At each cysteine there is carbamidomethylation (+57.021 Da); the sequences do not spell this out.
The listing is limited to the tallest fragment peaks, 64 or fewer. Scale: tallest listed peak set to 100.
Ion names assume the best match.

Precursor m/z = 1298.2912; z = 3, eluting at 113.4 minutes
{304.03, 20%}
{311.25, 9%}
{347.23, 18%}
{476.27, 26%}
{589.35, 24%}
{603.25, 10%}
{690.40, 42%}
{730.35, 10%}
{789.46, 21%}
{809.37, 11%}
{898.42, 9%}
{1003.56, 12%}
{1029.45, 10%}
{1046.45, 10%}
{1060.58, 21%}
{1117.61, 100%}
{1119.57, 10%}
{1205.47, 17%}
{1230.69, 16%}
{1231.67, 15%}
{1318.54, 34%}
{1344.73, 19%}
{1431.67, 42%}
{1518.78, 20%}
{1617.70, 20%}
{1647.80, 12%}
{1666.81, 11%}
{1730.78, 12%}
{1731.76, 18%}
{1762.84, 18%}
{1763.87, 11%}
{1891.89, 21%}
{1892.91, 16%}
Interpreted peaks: 347.23 is y3 | 476.27 is y4 | 589.35 is y5 | 690.40 is y6 | 789.46 is y7 | 1003.56 is y9 | 1060.58 is y10 | 1117.61 is y11 | 1230.69 is y12 | 1344.73 is y13 | 1518.78 is y15 | 1762.84 is y17 | 1891.89 is y18 | 1205.47 is b10 | 603.25 is b10(2+) | 1318.54 is b11 | 1617.70 is b14 | 809.37 is b14(2+) | 1730.78 is b15
Top candidate: FM(ox)EDDVSHDILLGEIGTIEDESSNLGGDVVTLETVK
Estimated confidence: 99%
Modifications: oxidation on M2
Molecular formula: C166H266N40O65S
Error: +1.5 ppm
Backbone bonds with an ion: 17 of 35
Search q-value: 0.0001
From protein: Uncharacterized protein (TGME49_209600, A0A125YSN3)
Taxon: Toxoplasma gondii

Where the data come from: The biological source of the sample is Toxoplasma gondii. Proteins were digested with trypsin. The data come from Q Exactive HF.